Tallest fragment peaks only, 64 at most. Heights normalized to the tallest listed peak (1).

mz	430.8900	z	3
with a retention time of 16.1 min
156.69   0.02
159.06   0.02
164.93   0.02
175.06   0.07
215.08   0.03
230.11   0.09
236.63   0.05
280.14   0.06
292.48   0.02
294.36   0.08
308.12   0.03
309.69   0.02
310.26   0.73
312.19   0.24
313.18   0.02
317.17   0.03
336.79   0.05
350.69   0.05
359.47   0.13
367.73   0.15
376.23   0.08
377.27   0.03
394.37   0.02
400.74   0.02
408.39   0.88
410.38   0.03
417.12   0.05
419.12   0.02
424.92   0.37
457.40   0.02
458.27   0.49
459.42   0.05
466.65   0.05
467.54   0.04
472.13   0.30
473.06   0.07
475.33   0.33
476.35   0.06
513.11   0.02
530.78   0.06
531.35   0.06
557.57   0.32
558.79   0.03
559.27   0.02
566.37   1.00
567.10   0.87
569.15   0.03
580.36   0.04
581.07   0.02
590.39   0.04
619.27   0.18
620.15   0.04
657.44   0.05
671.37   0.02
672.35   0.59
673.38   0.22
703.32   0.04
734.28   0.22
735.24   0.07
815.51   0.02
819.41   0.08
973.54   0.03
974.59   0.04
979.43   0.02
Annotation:
y1 175.06
y2 312.19
y3 472.13
y3^2 236.63
y4 619.27
y4^2 310.26
y5 734.28
y5^2 367.73
b2 458.27
b2^2 230.11
b4 672.35
b4^2 336.79
b5 819.41
b6 979.43
y6-H2O^2 408.39
precursor-H2O^3 424.92
b2+i 459.42
y3+i 473.06
y4+i 620.15
b4+i 673.38
y5+i 735.24
Best candidate: (tmt)-EVVDFC(cam)HR (99%)
Molecular formula: C53[13C]4H88N15[15N]O16S | Calculated monoisotopic mass: 1289.6389 Da | Intensity explained: 55% | Bonds covered: 6 of 7 | Protein match: D-tagatose-1,6-bisphosphate aldolase subunit GatY (gatY, Q8X4R2) | Taxon: Escherichia coli | Measured neutral mass: 1289.648 Da | Stretches of unproven order: E1-V2

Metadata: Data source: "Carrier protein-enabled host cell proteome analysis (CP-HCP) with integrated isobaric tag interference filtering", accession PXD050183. The material is from Escherichia coli. Recorded for this sample: strain: DH5-alpha; material: cell lysate digest; medium: LB broth. Peptides were generated by digestion with trypsin. Peptides were fragmented with CID and the spectra were recorded on Orbitrap Fusion. Fragment tolerance: 0.5 m/z.